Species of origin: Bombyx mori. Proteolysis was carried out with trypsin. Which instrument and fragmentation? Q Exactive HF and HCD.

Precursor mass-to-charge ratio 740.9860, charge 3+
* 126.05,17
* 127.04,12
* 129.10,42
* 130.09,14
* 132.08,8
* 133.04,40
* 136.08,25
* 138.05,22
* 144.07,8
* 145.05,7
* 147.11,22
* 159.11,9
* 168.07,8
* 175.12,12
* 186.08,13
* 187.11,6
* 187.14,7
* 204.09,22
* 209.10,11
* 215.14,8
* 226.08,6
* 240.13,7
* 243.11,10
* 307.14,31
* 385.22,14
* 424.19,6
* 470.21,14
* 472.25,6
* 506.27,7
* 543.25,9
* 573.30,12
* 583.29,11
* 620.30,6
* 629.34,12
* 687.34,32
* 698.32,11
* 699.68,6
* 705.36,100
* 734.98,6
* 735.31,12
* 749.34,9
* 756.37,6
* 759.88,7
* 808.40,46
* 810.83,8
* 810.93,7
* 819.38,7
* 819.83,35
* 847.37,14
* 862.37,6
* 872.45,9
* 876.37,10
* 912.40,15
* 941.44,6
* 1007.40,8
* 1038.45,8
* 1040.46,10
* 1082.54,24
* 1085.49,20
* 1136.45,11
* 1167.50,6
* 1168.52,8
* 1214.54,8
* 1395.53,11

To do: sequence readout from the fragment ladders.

Precursor record: m/z 740.9860 | charge 3+ | neutral mass 2219.936 Da.

Stepping through the y ions from the C-terminus, beginning from water plus a proton (19.018):
y1 147.11: +128.09 = K
y2 307.14: +160.03 = C(+57.02)
y3 470.21: +163.07 = Y
y4 583.29: +113.08 = L/I
y5 698.32: +115.03 = D
y7 941.44: +243.12 = a gap that may be D + K, or G + W, or R + S (this step gives no order)
y9 1085.49: +144.05 = a gap that may be G + S (this step gives no order)
y10 1214.54: +129.05 = E
MH+ minus the last y ion: 1006.40 = a gap, left open

b ladder from the N-terminus, baseline proton = 1.007:
b ion 385.22: +384.21 = a gap, left open
b ion 472.25: +87.03 = S
b ion 573.30: +101.05 = T
b ion 687.34: +114.04 = N
b ion 847.37: +160.03 = C(+57.02)
b ion 1007.40: +160.03 = C(+57.02)
b ion 1136.45: +129.05 = E
b ion 1395.53: +259.08 = a gap that may be C(+57.02) + V, or M + Q (this step gives no order)

Joining the ladders at b 1395.53 and y 941.44: 115.02 = D
Joining the ladders at b 1395.53 and y 698.32: 128.10 = K

These steps get as far as (384.21 Da)STNC[Carbamidomethyl]C[Carbamidomethyl]E(144.05 Da)DKDLYC[Carbamidomethyl]K, leaving the gaps open. Each L may be isoleucine.

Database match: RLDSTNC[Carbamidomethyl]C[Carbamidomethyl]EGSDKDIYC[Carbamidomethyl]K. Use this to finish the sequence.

Gap 384.21 -> RLD (384.212)
Gap 144.05 -> GS (144.053)
The peptide's calculated mass is 2219.925 Da.

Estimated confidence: secure, 99%
Labelled peaks: 129.10 y1-H2O; 130.09 y1-NH3; 133.04 C(cam) immonium; 136.08 Y immonium; 147.11 y1; 307.14 y2; 385.22 b3; 424.19 b7++; 470.21 y3; 472.25 b4; 543.25 y9++; 573.30 b5; 583.29 y4; 687.34 b6; 698.32 y5; 734.98 parent-H2O+++; 735.31 parent-NH3+++; 808.40 y6-H2O; 810.83 b14-H2O++; 819.38 a7; 819.83 b14++; 847.37 b7; 876.37 b15++; 941.44 y7; 1007.40 b8; 1085.49 y9; 1136.45 b9; 1214.54 y10; 1395.53 b12